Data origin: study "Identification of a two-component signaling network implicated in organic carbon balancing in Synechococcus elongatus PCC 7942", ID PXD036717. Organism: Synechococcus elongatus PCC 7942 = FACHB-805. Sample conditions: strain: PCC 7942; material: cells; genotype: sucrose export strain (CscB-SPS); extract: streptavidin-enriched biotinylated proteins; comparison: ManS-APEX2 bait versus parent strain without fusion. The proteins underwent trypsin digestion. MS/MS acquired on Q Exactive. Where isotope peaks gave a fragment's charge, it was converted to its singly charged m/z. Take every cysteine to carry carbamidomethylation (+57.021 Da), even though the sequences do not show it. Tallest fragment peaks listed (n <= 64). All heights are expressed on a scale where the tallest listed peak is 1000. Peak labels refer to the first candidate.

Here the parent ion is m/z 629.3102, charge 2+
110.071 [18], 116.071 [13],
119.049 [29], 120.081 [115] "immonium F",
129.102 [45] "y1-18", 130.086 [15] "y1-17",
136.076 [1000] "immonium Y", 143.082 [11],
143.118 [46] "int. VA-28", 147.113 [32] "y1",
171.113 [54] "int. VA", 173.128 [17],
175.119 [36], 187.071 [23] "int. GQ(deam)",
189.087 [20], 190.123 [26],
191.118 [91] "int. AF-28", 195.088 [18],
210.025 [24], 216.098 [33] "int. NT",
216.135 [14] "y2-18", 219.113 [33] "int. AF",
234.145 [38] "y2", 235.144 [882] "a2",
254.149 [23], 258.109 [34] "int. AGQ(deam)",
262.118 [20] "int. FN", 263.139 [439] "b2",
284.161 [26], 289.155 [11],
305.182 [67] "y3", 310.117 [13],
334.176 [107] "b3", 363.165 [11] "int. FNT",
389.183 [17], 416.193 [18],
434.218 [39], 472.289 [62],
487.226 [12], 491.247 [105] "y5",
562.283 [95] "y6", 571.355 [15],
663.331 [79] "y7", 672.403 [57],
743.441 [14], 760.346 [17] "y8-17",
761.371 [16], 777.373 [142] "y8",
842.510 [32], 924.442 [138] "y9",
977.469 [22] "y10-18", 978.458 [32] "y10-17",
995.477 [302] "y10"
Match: YVAFNTAGQ(deam)ASK [0.99]
Formula: C56H84N14O19
Calculated mass: 1256.6037 Da
Error: +1.7 ppm
Intensity explained: 88%
Backbone bonds with an ion: 9 of 11
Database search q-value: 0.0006
Protein match: Fructose-1,6-bisphosphate aldolase (cbbA, Q8VW88)
Species: Synechococcus elongatus
Neutral mass: 1256.606 Da
Order not fixed by the main ion series: Y1-V2, G8-Q9